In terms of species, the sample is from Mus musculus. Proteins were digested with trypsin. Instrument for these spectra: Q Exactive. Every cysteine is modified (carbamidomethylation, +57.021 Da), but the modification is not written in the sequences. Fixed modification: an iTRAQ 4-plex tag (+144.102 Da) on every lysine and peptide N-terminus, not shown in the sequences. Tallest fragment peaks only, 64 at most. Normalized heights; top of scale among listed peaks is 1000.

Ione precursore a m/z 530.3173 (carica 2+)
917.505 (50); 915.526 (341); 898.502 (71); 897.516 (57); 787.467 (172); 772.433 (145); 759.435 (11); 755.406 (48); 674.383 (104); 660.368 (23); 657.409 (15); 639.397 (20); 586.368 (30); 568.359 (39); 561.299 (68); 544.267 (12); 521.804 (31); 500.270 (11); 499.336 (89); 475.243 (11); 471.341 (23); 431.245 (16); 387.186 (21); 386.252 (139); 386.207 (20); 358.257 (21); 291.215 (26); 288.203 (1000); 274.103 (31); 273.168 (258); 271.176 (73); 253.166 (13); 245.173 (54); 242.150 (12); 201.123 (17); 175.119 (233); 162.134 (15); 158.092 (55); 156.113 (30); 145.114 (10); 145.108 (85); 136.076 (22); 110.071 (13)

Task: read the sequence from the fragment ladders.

The 2+ precursor at m/z 530.3173 corresponds to a neutral mass of 1058.620 Da.

y ladder (C-terminus first), start = water + proton (19.018):
y1 175.119: +156.101 = R
y2 288.203: +113.084 = L/I
y ion 561.299: +273.096 = possibly C(+57.02) + L/I, or S + W
y ion 674.383: +113.084 = L/I
y ion 787.467: +113.084 = L/I
Gap between the last y ion and the whole peptide (MH+): 272.16 = Q with the terminal +144.10

The b series is read from the N-terminus and starts from a proton (1.007):
b1 273.168: +272.161 = Q with the terminal +144.10
b2 386.252: +113.084 = L/I
b3 499.336: +113.084 = L/I
b4 586.368: +87.032 = S
b5 657.409: +71.041 = A
b6 772.433: +115.024 = D
Step from the last b ion to MH+ less water: 269.18 = possibly L/I + R

This spectrum was matched to QILSADLR, which has a computed mass of 1058.621 Da. The masses do not tell L from I, so that choice is not read from the ladders.

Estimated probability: 99%
Fragment matches: 288.20 (y2), 273.17 (b1), 175.12 (y1), 787.47 (y7), 772.43 (b6), 386.25 (b2), 674.38 (y6), 499.34 (b3), 145.11 (cleaved tag), 271.18 (y2-NH3), 561.30 (y5), 158.09 (y1-NH3), 245.17 (a1), 755.41 (b6-NH3), 568.36 (b4-H2O), 274.10 (int. SAD), 521.80 (precursor-NH3++), 586.37 (b4), 471.34 (a3), 387.19 (int. LSAD), 358.26 (a2), 386.21 (y3-NH3), 639.40 (b5-H2O), 201.12 (int. LS), 657.41 (b5), 544.27 (y5-NH3)